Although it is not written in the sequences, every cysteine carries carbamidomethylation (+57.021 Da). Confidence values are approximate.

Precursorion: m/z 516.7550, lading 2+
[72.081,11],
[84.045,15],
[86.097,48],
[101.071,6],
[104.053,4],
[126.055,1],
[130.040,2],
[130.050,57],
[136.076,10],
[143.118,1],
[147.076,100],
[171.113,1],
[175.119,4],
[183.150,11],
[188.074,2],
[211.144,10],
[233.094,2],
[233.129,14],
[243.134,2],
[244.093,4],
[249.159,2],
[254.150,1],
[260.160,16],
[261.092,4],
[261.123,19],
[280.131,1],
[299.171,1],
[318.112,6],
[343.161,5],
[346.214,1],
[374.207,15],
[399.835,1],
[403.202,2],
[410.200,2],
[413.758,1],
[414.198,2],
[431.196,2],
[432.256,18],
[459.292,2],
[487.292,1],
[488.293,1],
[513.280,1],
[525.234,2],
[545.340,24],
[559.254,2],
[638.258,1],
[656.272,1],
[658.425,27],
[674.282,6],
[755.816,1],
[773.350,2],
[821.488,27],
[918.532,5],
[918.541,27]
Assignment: MEGLQDVIQ (high)
Molecular formula: C43H73N11O16S; Theoretical neutral mass: 1031.4957 Da; Intensity explained: 56%; Bond coverage: 7 of 8; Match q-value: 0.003; Source protein: Vitellogenin (NEMVEDRAFT_v1g205229, A7S177); Protein positions: 768-776; Organism: Nematostella vectensis; Termini: one end was not made by the enzyme; Order taken from the database: M1-E2
Peak annotations: 147.08 (y1 +Q); 260.16 (y2 +I); 261.09 (b2 +ME); 318.11 (b3 +G); 431.20 (b4 +L); 559.25 (b5 +Q); 674.28 (b6 +D); 773.35 (b7 +V); 130.05 (y1-NH3); 243.13 (y2-NH3); 656.27 (b6-H2O); 233.09 (a2); 403.20 (a4); 143.12 (internal GL-CO); 171.11 (internal GL); 244.09 (internal QD); 299.17 (internal GLQ); 343.16 (internal QDV); 414.20 (internal GLQD); 72.08 (Imm-V); 84.05 (Imm-E-H2O); 86.10 (Imm-L/I); 101.07 (Imm-Q); 104.05 (Imm-M)

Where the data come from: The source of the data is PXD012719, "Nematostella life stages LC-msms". The sample analysed here came from Nematostella vectensis. Protein digestion was performed with trypsin. Instrument | Q Exactive. Charge deconvolution was applied to those fragments whose charge was readable.